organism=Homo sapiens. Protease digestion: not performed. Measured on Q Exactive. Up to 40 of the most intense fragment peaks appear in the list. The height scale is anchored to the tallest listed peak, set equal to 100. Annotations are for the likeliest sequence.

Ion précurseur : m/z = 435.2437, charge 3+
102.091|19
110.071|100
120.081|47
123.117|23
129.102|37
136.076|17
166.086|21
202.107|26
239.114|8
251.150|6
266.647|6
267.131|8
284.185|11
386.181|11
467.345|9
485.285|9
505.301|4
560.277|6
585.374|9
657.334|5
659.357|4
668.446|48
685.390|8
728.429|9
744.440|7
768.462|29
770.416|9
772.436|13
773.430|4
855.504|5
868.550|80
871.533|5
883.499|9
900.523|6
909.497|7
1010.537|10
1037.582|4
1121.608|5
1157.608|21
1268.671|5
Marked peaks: nothing assigned
Potential peptides: not identified